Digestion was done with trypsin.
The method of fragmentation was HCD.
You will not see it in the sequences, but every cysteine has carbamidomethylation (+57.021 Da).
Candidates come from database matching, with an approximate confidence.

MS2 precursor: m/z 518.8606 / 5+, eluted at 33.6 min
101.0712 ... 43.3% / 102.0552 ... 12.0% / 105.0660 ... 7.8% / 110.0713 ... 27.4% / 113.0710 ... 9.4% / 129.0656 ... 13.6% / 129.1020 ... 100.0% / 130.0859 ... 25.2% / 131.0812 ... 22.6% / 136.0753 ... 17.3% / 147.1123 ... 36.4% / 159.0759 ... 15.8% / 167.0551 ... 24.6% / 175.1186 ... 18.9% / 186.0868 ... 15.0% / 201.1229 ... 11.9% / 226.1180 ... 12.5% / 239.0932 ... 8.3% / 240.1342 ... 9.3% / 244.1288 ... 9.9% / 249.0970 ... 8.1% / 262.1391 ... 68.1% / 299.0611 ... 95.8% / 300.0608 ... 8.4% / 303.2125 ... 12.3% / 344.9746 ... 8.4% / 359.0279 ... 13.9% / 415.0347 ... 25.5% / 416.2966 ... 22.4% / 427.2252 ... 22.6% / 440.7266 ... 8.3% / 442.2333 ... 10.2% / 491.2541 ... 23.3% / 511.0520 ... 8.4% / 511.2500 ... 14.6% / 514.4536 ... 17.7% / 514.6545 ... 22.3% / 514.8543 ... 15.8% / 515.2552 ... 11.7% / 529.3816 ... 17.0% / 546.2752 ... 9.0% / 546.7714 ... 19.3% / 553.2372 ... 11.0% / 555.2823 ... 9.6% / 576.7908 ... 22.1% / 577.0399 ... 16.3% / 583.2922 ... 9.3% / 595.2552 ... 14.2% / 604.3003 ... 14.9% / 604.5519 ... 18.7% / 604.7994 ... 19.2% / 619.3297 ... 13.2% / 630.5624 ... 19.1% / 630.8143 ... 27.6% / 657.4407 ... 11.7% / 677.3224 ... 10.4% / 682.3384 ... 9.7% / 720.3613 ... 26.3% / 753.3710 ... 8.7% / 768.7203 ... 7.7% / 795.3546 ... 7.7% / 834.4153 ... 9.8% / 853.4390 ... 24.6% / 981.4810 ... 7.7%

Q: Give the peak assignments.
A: {"101.0712": "imm(Q)", "102.0552": "imm(E)", "110.0713": "imm(H)", "129.1020": "y1-H2O+", "130.0859": "y1-NH3+", "131.0812": "a2+", "136.0753": "imm(Y)", "147.1123": "y1+", "159.0759": "b2+", "244.1288": "y2-H2O+", "262.1391": "y2+", "440.7266": "y7++", "491.2541": "y8++", "515.2552": "parent-H2O^5", "546.2752": "y9-H2O++", "546.7714": "y9-NH3++", "553.2372": "b5+", "555.2823": "y9++", "619.3297": "y10++", "677.3224": "b12++", "720.3613": "y12++", "768.7203": "y19+++", "795.3546": "b7+", "834.4153": "y14++"}

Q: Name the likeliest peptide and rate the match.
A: {"ASQHELEKDLSDKQTAYRIDDK": "almost certain, 99%"}